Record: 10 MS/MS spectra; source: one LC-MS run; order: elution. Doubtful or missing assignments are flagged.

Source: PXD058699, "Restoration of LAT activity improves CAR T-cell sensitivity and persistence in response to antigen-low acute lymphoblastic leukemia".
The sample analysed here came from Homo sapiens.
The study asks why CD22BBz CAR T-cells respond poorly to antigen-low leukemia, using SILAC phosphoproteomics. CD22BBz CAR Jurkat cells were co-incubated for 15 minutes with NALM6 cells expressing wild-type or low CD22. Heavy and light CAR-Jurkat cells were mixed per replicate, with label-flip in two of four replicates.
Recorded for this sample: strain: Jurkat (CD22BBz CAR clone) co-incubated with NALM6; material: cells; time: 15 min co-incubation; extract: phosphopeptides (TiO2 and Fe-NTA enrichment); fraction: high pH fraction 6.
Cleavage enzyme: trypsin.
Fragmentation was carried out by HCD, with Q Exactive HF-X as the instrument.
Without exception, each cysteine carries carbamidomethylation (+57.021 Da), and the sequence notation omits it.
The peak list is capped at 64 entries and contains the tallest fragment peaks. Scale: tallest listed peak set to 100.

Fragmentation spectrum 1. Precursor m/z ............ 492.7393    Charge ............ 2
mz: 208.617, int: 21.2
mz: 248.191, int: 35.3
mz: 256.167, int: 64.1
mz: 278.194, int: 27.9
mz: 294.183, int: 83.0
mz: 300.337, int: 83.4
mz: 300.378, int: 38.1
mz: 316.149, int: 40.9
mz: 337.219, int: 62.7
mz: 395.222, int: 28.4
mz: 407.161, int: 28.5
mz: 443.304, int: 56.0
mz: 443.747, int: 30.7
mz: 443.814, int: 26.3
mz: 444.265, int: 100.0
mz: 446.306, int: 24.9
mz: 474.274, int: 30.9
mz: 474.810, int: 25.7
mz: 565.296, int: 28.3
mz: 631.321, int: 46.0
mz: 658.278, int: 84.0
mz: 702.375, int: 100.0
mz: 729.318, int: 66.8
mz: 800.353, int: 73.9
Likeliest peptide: ALAAGADS[+79.9663]PK[+4.0251] (80%); alternatively something unlisted (20%)
Assignments: 248.191 -> y2 | 658.278 -> y6 | 729.318 -> y7 | 800.353 -> y8 | 256.167 -> b3 | 702.375 -> y8-H3PO4

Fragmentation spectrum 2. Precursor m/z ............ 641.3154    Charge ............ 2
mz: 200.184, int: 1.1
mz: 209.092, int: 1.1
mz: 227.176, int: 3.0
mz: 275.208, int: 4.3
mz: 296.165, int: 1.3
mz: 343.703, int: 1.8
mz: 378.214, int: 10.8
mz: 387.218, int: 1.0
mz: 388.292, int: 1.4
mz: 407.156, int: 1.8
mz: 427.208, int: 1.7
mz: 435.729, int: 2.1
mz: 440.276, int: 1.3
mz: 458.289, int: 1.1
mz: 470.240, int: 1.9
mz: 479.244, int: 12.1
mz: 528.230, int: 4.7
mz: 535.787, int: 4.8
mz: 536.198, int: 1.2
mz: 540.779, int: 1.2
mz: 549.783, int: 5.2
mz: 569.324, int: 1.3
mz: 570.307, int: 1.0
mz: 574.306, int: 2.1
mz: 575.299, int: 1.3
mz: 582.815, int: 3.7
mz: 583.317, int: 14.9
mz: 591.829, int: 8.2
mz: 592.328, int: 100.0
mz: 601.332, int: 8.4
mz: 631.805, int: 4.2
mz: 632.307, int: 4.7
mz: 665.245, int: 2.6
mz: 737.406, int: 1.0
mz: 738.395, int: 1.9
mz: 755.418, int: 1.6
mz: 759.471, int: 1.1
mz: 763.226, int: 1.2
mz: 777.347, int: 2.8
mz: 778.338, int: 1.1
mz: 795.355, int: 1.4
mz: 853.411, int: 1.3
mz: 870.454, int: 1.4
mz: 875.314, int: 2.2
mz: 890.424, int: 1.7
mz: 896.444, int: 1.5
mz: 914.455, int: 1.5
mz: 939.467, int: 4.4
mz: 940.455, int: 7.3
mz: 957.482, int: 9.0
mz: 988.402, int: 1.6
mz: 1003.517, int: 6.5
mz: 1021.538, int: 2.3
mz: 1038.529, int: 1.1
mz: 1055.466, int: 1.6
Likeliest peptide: LISDS[+79.9663]VER[+6.0201]DR[+6.0201] (99%)
Matched intensity: 63%
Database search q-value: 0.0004
Source protein: Zinc finger CCCH domain-containing protein 13 (ZC3H13, Q5T200)
Organism: Homo sapiens
Assignments: 296.165 -> y2 | 458.289 -> y3 | 343.703 -> y5++ | 853.411 -> y6 | 427.208 -> y6++ | 1055.466 -> y8 | 528.230 -> y8++ | 227.176 -> b2 | 440.276 -> y3-H2O | 569.324 -> y4-H2O | 570.307 -> y4-NH3 | 755.418 -> y6-H3PO4 | 378.214 -> y6-H3PO4++ | 870.454 -> y7-H3PO4 | 435.729 -> y7-H3PO4++ | 957.482 -> y8-H3PO4 | 479.244 -> y8-H3PO4++ | 535.787 -> y9-H3PO4++ | 1003.517 -> b9-H3PO4 | 592.328 -> p-H3PO4++ | 632.307 -> p-H2O++

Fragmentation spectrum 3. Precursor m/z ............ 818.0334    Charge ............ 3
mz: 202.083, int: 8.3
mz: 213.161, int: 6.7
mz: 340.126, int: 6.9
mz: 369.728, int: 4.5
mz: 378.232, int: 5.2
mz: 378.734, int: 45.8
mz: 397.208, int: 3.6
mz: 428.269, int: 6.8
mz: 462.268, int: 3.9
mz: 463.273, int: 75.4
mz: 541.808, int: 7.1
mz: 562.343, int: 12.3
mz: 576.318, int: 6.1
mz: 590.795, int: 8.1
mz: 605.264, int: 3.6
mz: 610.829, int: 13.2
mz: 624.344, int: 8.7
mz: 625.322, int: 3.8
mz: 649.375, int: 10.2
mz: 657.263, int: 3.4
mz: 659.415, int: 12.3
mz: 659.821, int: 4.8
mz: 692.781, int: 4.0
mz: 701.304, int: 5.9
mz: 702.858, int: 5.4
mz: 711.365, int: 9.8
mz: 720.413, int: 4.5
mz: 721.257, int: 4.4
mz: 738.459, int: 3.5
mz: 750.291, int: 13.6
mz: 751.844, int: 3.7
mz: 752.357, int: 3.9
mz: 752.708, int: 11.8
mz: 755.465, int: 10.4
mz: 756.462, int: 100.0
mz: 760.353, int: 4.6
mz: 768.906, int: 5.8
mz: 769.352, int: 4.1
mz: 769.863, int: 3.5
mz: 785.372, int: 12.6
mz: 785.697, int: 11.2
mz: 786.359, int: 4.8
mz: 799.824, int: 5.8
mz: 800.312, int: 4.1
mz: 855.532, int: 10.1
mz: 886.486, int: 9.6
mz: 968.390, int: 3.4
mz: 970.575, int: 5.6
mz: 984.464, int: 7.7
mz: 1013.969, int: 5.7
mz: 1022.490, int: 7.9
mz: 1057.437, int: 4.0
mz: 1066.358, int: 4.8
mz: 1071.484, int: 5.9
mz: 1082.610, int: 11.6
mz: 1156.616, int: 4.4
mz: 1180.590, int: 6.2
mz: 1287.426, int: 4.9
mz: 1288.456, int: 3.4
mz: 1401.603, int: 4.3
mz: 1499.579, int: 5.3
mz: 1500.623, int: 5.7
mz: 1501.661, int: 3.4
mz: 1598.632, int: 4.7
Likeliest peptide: VLS[+79.9663]DS[+79.9663]EDEEK[+4.0251]DADVPGTSTR[+6.0201]K[+4.0251] (90%)
Matched intensity: 42%
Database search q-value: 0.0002
Source protein: PH-interacting protein (PHIP, Q8WWQ0)
Organism: Homo sapiens
Assignments: 659.415 -> y6 | 756.462 -> y7 | 378.734 -> y7++ | 855.532 -> y8 | 428.269 -> y8++ | 1156.616 -> y11 | 213.161 -> b2 | 738.459 -> y7-H2O | 369.728 -> y7-H2O++ | 1071.484 -> y19-H3PO4++ | 397.208 -> b4-H3PO4 | 1066.358 -> b9-H3PO4 | 657.263 -> b11-H3PO4++ | 692.781 -> b12-H3PO4++ | 1499.579 -> b13-H3PO4 | 750.291 -> b13-H3PO4++ | 1598.632 -> b14-H3PO4 | 799.824 -> b14-H3PO4++ | 785.372 -> p-H3PO4+++

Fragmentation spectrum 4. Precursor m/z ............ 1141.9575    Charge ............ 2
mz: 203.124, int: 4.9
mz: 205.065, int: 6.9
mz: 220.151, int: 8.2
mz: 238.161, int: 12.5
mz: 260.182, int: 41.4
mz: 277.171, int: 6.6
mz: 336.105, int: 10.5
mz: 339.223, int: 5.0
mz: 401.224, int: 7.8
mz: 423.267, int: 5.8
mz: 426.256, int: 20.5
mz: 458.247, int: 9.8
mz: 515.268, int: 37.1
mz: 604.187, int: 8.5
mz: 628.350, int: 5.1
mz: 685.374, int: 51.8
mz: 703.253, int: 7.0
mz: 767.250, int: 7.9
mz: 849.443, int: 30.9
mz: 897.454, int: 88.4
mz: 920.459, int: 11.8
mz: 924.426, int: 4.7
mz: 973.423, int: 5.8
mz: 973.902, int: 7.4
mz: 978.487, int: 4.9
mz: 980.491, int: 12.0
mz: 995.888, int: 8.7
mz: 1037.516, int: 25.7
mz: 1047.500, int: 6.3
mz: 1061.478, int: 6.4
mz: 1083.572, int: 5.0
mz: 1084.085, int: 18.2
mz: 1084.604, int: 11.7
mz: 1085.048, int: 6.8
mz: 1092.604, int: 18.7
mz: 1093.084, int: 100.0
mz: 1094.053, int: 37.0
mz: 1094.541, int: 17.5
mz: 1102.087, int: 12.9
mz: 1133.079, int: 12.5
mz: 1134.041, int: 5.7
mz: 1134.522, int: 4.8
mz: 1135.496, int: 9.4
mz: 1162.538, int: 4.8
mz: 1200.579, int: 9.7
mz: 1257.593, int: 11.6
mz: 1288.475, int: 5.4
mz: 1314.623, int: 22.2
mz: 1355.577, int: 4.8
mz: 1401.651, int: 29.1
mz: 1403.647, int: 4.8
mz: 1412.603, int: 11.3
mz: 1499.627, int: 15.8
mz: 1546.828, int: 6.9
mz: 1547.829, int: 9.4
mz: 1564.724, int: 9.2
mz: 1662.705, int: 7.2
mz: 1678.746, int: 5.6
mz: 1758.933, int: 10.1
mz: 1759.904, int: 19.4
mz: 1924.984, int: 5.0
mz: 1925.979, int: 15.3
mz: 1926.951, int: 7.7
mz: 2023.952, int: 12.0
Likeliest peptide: M[+15.9949]GMGNNYSGGYGT[+79.9663]PDGLGGYGR[+6.0201] (80%); alternatively MGM[+15.9949]GNNYSGGYGT[+79.9663]PDGLGGYGR[+6.0201] (20%)
Source protein: Heterogeneous nuclear ribonucleoprotein H3 (HNRNPH3, P31942)
Organism: Homo sapiens
Assignments, assuming the first: 238.161 -> y2 | 401.224 -> y3 | 458.247 -> y4 | 515.268 -> y5 | 628.350 -> y6 | 685.374 -> y7 | 897.454 -> y9 | 1135.496 -> y11 | 1355.577 -> y13 | 1412.603 -> y14 | 1499.627 -> y15 | 1662.705 -> y16 | 205.065 -> b2 | 336.105 -> b3 | 220.151 -> y2-H2O | 980.491 -> y10-H3PO4 | 1037.516 -> y11-H3PO4 | 1200.579 -> y12-H3PO4 | 1257.593 -> y13-H3PO4 | 1314.623 -> y14-H3PO4 | 1401.651 -> y15-H3PO4 | 1564.724 -> y16-H3PO4 | 1678.746 -> y17-H3PO4 | 604.187 -> b6-NH3 | 767.250 -> b7-NH3 | 1288.475 -> b13-H3PO4

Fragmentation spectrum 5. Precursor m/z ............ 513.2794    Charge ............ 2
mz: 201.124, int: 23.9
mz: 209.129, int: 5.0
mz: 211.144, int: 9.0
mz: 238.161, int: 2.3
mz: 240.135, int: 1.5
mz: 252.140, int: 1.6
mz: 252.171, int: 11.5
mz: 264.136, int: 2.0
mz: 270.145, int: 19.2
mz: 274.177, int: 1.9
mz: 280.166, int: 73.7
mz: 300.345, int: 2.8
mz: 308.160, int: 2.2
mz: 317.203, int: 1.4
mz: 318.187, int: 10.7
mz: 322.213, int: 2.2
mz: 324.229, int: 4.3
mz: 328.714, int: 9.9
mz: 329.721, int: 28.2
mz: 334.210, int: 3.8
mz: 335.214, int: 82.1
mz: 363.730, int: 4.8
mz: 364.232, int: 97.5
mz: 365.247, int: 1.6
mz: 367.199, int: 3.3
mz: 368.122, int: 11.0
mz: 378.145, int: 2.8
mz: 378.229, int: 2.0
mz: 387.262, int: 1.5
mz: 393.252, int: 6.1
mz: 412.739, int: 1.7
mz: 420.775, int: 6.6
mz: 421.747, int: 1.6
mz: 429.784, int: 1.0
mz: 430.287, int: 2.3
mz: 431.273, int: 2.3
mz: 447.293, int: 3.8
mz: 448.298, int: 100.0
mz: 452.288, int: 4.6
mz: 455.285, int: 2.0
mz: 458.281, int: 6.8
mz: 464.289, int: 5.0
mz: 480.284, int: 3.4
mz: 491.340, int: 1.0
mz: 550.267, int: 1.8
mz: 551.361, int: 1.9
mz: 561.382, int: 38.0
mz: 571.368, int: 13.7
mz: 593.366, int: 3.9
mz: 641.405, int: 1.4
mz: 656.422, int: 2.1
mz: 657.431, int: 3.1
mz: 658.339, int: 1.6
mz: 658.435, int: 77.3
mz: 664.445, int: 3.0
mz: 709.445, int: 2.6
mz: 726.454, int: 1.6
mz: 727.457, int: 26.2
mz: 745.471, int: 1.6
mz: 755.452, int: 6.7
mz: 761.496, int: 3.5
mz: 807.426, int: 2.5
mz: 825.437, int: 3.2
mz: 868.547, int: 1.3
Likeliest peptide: SLS[+79.9663]PILPGR[+6.0201] (99%)
Matched intensity: 74%
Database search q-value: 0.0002
Source protein: Rho guanine nucleotide exchange factor 18 (ARHGEF18, Q6ZSZ5)
Organism: Homo sapiens
Assignments: 238.161 -> y2 | 335.214 -> y3 | 448.298 -> y4 | 561.382 -> y5 | 658.435 -> y6 | 329.721 -> y6++ | 825.437 -> y7 | 201.124 -> b2 | 368.122 -> b3 | 317.203 -> y3-H2O | 318.187 -> y3-NH3 | 430.287 -> y4-H2O | 431.273 -> y4-NH3 | 641.405 -> y6-NH3 | 727.457 -> y7-H3PO4 | 807.426 -> y7-H2O | 364.232 -> y7-H3PO4++ | 420.775 -> y8-H3PO4++ | 270.145 -> b3-H3PO4 | 367.199 -> b4-H3PO4 | 480.284 -> b5-H3PO4 | 593.366 -> b6-H3PO4 | 464.289 -> p-H3PO4++ | 211.144 -> int(PI) | 324.229 -> int(PIL) | 378.145 -> int(LS[+79.9663]P)

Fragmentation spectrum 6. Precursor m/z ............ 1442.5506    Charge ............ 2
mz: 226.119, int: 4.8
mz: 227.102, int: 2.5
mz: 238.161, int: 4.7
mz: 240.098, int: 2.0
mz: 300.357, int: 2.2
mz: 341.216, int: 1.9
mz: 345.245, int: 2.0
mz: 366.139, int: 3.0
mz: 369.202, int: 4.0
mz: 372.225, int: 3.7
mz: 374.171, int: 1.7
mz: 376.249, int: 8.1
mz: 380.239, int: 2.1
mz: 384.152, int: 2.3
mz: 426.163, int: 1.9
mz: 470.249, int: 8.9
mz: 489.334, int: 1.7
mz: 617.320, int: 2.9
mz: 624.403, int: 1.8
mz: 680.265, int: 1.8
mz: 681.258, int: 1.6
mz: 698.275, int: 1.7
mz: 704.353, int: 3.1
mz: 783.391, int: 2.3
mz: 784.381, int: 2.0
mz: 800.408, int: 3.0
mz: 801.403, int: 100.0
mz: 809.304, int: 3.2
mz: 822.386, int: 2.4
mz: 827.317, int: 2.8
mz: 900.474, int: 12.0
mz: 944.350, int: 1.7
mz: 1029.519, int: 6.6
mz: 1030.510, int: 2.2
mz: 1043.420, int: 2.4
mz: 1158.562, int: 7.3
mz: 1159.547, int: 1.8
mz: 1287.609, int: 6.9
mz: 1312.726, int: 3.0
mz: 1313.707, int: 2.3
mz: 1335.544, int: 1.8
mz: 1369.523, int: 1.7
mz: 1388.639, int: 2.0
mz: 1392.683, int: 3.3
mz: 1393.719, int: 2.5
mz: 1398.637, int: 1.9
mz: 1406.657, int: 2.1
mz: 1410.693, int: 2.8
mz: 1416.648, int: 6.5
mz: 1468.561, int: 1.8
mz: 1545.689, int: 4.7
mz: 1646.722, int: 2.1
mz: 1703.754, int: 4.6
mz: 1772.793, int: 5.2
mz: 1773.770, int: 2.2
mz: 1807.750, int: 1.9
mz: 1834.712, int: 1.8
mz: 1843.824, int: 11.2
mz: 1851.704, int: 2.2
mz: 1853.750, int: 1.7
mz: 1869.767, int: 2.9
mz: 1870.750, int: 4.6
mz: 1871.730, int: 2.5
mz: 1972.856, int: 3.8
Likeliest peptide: EQGS[+79.9663]SSSAEAS[+79.9663]GTEEEEEVPSFTMGR[+6.0201] (30%); alternatively EQGSS[+79.9663]SSAEAS[+79.9663]GTEEEEEVPSFTMGR[+6.0201] (25%); alternatively EQGSSS[+79.9663]SAEAS[+79.9663]GTEEEEEVPSFTMGR[+6.0201] (20%); alternatively EQGSSSS[+79.9663]AEAS[+79.9663]GTEEEEEVPSFTMGR[+6.0201] (15%)
Source protein: PRKR-interacting protein 1 (PRKRIP1, Q9H875)
Organism: Homo sapiens
Assignments, assuming the first: 238.161 -> y2 | 369.202 -> y3 | 470.249 -> y4 | 617.320 -> y5 | 704.353 -> y6 | 801.403 -> y7 | 900.474 -> y8 | 1029.519 -> y9 | 1158.562 -> y10 | 1287.609 -> y11 | 1416.648 -> y12 | 1545.689 -> y13 | 1646.722 -> y14 | 1703.754 -> y15 | 1870.750 -> y16 | 783.391 -> y7-H2O | 784.381 -> y7-NH3 | 1398.637 -> y12-H2O | 1772.793 -> y16-H3PO4 | 1853.750 -> y16-NH3 | 1843.824 -> y17-H3PO4 | 1972.856 -> y18-H3PO4 | 1369.523 -> y25-NH3++ | 240.098 -> b2-H2O | 384.152 -> b4-H3PO4

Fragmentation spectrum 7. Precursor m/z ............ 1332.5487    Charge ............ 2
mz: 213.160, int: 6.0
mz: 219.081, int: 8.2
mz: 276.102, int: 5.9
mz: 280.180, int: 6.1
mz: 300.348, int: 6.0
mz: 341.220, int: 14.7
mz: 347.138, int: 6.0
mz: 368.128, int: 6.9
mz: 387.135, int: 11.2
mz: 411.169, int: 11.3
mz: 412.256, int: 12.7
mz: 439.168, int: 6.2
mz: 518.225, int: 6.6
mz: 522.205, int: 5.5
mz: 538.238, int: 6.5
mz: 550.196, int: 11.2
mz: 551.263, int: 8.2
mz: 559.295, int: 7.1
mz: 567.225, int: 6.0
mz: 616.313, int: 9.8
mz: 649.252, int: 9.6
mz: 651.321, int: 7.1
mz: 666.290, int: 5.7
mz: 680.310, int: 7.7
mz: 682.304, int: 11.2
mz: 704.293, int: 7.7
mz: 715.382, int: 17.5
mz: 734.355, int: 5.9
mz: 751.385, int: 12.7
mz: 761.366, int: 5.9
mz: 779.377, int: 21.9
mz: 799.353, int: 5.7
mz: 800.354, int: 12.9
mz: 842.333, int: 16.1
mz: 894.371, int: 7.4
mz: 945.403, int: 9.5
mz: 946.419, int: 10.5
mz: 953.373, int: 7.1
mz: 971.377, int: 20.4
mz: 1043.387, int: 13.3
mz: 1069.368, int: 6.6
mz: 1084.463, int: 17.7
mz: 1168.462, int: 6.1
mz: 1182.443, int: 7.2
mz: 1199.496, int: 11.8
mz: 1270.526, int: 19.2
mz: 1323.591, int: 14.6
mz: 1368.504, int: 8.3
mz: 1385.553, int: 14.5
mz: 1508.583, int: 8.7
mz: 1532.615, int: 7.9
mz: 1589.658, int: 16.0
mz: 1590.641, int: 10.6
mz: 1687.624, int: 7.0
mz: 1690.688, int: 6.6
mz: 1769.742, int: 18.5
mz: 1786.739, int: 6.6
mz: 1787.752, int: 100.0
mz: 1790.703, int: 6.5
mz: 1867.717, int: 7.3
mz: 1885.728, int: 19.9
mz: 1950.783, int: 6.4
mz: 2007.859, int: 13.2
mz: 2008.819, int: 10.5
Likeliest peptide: VLQAM[+15.9949]GYPTGFDADIECMSS[+79.9663]DEK[+4.0251] (55%); alternatively VLQAM[+15.9949]GYPTGFDADIECMS[+79.9663]SDEK[+4.0251] (45%)
Source protein: Spermatid perinuclear RNA-binding protein (STRBP, Q96SI9)
Organism: Homo sapiens
Assignments, assuming the first: 280.180 -> y2 | 1069.368 -> y8 | 1182.443 -> y9 | 1368.504 -> y11 | 1687.624 -> y14 | 1885.728 -> y16 | 213.160 -> b2 | 341.220 -> b3 | 412.256 -> b4 | 559.295 -> b5 | 616.313 -> b6 | 779.377 -> b7 | 551.263 -> y5-H3PO4 | 682.304 -> y6-H3PO4 | 842.333 -> y7-H3PO4 | 971.377 -> y8-H3PO4 | 1084.463 -> y9-H3PO4 | 1199.496 -> y10-H3PO4 | 1270.526 -> y11-H3PO4 | 1385.553 -> y12-H3PO4 | 1532.615 -> y13-H3PO4 | 1589.658 -> y14-H3PO4 | 1690.688 -> y15-H3PO4 | 1787.752 -> y16-H3PO4 | 1867.717 -> y16-H2O | 894.371 -> y16-H3PO4++ | 1950.783 -> y17-H3PO4 | 2007.859 -> y18-H3PO4 | 715.382 -> b7-CH4SO | 761.366 -> b7-H2O | 751.385 -> a7 | 219.081 -> int(AM[+15.9949]) | 276.102 -> int(AM[+15.9949]G) | 347.138 -> int(QAM[+15.9949]) | 368.128 -> int(M[+15.9949]GY) | 439.168 -> int(AM[+15.9949]GY) | 518.225 -> int(PTGFD)

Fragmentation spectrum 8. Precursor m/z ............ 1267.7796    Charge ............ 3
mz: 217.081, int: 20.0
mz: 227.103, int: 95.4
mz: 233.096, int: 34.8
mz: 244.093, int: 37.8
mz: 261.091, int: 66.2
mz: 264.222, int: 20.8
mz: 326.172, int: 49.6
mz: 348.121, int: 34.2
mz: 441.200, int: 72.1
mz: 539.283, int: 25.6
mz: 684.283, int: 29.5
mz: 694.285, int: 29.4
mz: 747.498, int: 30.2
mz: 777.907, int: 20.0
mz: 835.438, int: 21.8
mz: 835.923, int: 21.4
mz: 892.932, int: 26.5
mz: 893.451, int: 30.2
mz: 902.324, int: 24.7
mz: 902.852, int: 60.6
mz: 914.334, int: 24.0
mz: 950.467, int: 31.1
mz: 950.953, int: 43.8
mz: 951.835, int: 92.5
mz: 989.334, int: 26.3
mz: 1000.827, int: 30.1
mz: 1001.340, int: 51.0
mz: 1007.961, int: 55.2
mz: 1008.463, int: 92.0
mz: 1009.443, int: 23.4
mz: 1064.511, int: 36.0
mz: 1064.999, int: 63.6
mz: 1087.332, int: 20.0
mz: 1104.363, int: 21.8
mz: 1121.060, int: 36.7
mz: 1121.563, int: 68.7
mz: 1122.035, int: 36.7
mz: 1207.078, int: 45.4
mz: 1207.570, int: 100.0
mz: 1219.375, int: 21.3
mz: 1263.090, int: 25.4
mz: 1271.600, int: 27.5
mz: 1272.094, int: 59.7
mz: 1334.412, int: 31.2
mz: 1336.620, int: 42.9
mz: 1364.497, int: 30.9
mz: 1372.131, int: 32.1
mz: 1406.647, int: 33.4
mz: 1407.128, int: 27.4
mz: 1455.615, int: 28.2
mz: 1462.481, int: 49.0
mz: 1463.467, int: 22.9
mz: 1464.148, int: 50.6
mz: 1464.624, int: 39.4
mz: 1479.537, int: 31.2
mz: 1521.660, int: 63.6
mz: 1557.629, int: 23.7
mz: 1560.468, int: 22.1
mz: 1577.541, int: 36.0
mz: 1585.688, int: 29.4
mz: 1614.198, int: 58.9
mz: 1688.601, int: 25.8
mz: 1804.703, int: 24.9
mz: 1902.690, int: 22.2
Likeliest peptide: FSEM[+15.9949]MNNMGGDEDVDLPEVDGADDDS[+79.9663]QDS[+79.9663]DDEK[+4.0251] (35%); alternatively FSEMM[+15.9949]NNMGGDEDVDLPEVDGADDDS[+79.9663]QDS[+79.9663]DDEK[+4.0251] (30%); alternatively FSEMMNNM[+15.9949]GGDEDVDLPEVDGADDDS[+79.9663]QDS[+79.9663]DDEK[+4.0251] (25%)
Source protein: Prostaglandin E synthase 3 (PTGES3, Q15185)
Organism: Homo sapiens
Assignments, assuming the first: 1087.332 -> y8 | 1560.468 -> y13 | 1000.827 -> y17++ | 1001.340 -> b8 | 1688.601 -> b15 | 694.285 -> y6-H3PO4 | 902.324 -> y7-H2O | 989.334 -> y8-H3PO4 | 1104.363 -> y9-H3PO4 | 1219.375 -> y10-H3PO4 | 1334.412 -> y11-H3PO4 | 1462.481 -> y13-H3PO4 | 1577.541 -> y14-H3PO4 | 1902.690 -> y17-H3PO4 | 951.835 -> y17-H3PO4++

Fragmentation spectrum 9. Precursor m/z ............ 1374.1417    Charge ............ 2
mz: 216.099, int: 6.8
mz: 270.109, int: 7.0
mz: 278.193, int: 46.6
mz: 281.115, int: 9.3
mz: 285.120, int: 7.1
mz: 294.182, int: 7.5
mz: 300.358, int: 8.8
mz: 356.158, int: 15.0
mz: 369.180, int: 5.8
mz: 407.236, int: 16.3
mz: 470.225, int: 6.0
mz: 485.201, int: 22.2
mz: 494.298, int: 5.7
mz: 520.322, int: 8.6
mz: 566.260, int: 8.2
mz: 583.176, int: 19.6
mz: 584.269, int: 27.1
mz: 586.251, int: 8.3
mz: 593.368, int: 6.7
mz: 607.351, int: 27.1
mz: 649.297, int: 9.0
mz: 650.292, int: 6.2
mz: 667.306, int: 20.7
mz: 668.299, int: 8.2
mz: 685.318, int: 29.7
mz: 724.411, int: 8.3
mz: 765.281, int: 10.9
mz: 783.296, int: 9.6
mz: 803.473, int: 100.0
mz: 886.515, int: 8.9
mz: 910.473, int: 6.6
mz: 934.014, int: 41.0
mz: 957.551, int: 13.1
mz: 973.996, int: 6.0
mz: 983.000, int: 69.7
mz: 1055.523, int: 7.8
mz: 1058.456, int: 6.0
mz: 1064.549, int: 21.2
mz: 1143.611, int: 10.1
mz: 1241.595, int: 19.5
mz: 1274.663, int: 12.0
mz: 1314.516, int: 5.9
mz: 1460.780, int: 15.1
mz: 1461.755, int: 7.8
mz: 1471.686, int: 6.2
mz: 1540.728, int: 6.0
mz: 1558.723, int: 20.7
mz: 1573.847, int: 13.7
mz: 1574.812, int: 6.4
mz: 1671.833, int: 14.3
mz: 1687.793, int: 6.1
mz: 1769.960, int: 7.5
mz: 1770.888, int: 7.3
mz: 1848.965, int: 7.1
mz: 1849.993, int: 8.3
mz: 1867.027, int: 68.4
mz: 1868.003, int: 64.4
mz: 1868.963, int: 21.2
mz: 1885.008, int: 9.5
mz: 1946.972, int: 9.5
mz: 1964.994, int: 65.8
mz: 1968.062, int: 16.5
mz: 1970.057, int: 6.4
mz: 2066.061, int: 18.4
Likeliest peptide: TNS[+79.9663]AEVTPPVLSVMGEAT[+79.9663]PVSIEPR[+6.0201] (95%)
Matched intensity: 74%
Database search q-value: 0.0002
Source protein: Mitotic deacetylase-associated SANT domain protein (MIDEAS, Q6PJG2)
Organism: Homo sapiens
Assignments: 278.193 -> y2 | 407.236 -> y3 | 520.322 -> y4 | 607.351 -> y5 | 803.473 -> y7 | 1055.523 -> y9 | 1241.595 -> y11 | 1471.686 -> y13 | 1558.723 -> y14 | 1671.833 -> y15 | 1770.888 -> y16 | 1964.994 -> y18 | 983.000 -> y18++ | 2066.061 -> y19 | 216.099 -> b2 | 583.176 -> b5 | 783.296 -> b7 | 886.515 -> y8-H3PO4 | 957.551 -> y9-H3PO4 | 1143.611 -> y11-H3PO4 | 1274.663 -> y12-H3PO4 | 1540.728 -> y14-H2O | 1573.847 -> y15-H3PO4 | 1769.960 -> y17-H3PO4 | 1867.027 -> y18-H3PO4 | 1946.972 -> y18-H2O | 934.014 -> y18-H3PO4++ | 973.996 -> y18-H2O++ | 1968.062 -> y19-H3PO4 | 285.120 -> b3-H3PO4 | 356.158 -> b4-H3PO4 | 485.201 -> b5-H3PO4 | 584.269 -> b6-H3PO4 | 685.318 -> b7-H3PO4 | 765.281 -> b7-H2O | 1058.456 -> b10-H2O | 294.182 -> int(PPV) | 494.298 -> int(PPVLS) | 593.368 -> int(PPVLSV)

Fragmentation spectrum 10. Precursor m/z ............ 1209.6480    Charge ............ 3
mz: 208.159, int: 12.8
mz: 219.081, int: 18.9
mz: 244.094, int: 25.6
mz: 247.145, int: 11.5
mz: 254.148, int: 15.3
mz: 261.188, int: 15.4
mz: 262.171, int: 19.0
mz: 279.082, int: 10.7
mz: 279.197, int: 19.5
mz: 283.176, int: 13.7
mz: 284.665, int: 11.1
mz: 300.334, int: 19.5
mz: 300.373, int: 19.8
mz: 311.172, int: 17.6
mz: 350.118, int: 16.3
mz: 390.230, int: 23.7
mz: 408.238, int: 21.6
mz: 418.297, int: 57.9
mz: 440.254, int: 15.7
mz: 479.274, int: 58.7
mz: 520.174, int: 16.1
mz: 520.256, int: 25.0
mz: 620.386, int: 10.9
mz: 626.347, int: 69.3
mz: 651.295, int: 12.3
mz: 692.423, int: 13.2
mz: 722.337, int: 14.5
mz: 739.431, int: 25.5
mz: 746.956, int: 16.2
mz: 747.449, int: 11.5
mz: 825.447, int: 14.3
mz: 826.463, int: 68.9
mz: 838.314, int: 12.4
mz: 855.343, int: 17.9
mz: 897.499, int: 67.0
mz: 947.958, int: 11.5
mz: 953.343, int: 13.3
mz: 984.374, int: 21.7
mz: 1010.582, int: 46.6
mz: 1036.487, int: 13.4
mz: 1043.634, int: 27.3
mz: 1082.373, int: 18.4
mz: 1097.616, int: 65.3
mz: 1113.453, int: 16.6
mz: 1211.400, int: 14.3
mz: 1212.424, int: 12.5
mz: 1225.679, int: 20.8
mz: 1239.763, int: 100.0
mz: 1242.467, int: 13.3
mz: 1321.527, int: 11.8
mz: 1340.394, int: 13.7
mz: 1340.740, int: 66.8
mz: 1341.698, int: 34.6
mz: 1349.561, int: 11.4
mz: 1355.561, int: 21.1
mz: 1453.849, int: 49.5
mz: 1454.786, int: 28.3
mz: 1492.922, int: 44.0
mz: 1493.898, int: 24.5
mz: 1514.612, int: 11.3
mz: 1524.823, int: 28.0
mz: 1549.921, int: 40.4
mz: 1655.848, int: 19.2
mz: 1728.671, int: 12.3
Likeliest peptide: ATS[+79.9663]GPAAMASQVLTQSAQLALGPGVPVPQLTSVPLGK[+4.0251] (30%); alternatively ATSGPAAMAS[+79.9663]QVLTQSAQLALGPGVPVPQLTSVPLGK[+4.0251] (10%); alternatively AT[+79.9663]SGPAAMASQVLTQSAQLALGPGVPVPQLTSVPLGK[+4.0251] (10%); alternatively something unlisted (50%)
Assignments, assuming the first: 208.159 -> y2 | 418.297 -> y4 | 1043.634 -> y10 | 1239.763 -> y12 | 620.386 -> y12++ | 1492.922 -> y15 | 746.956 -> y15++ | 1549.921 -> y16 | 838.314 -> b9 | 1349.561 -> b14-NH3 | 254.148 -> int(PGV) | 311.172 -> int(GPGV) | 626.347 -> int(PQLTSV)